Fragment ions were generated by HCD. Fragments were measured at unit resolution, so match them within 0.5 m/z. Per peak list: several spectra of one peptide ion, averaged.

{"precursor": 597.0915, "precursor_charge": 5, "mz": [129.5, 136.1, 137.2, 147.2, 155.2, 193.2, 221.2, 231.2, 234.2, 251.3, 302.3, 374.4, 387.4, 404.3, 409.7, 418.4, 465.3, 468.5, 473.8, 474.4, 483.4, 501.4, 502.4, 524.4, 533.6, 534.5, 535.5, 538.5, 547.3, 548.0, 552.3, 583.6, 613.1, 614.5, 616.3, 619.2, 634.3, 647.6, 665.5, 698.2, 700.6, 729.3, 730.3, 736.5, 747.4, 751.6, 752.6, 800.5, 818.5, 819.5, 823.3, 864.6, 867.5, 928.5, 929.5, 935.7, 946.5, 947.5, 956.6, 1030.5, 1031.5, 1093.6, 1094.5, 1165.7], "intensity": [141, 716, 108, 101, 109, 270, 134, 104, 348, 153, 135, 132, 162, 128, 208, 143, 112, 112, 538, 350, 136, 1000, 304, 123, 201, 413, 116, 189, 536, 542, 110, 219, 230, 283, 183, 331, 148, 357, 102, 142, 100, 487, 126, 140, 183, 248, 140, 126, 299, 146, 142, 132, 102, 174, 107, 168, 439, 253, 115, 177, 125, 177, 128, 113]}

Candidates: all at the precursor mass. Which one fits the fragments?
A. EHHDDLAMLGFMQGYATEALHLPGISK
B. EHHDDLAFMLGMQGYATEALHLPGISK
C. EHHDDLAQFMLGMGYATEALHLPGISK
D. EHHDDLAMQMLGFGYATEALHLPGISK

C; EHHDDLAQFMLGMGYATEALHLPGISK. b and y ion matches: 20 for A, 21 for B, 28 for C and 21 for D.

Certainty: very strong
Fragment assignments: 136.1 (imm. Y), 147.2 (y1+), 234.2 (y2+), 251.3 (y5++ or b4-H2O++), 374.4 (b6++), 387.4 (y4-NH3+), 404.3 (y4+), 468.5 (y9++), 473.8 (b8++), 483.4 (y5-H2O+), 501.4 (y5+), 502.4 (y5+ iso1), 547.3 (b9++), 583.6 (y11++), 613.1 (b10++), 614.5 (y6+), 616.3 (b5-H2O+), 619.2 (y12++), 634.3 (b5+), 698.2 (b12++), 700.6 (y13++), 729.3 (y14++), 747.4 (b6+), 751.6 (y7+), 752.6 (y7+ iso1), 800.5 (b7-H2O+), 818.5 (b7+), 819.5 (b7+ iso1), 823.3 (y16++), 864.6 (y8+), 928.5 (b8-H2O+), 935.7 (y9+), 946.5 (b8+), 947.5 (b8+ iso1), 1093.6 (b9+), 1094.5 (b9+ iso1), 1165.7 (y11+)